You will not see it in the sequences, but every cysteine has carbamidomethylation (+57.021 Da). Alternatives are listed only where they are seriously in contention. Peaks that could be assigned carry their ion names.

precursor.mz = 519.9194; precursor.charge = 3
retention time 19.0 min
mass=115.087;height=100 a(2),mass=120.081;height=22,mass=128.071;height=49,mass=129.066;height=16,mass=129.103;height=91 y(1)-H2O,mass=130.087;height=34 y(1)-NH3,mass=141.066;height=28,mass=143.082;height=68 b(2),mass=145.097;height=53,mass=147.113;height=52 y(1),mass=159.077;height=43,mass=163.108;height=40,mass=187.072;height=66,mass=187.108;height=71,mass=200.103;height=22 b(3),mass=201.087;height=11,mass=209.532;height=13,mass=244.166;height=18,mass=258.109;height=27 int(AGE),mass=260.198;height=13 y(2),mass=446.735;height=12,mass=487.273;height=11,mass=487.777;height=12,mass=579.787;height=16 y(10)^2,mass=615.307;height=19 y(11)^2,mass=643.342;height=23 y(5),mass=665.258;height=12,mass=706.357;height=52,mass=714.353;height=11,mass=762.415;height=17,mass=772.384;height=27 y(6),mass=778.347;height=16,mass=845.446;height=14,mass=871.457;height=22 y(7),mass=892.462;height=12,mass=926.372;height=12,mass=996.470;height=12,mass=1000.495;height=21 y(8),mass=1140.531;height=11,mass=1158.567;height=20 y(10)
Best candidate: AAGEAGTEVEH(ox)ETLK
Est. probability: 70%
Precursor neutral mass: 1556.736 Da

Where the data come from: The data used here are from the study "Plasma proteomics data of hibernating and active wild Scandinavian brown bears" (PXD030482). The sample is from Ursus arctos arctos. Recorded for this sample: material: blood plasma (EDTA); extract: 50K MWCO filter permeate. Digestion of the proteins employed trypsin. Note that the data were acquired on Q Exactive HF with HCD fragmentation.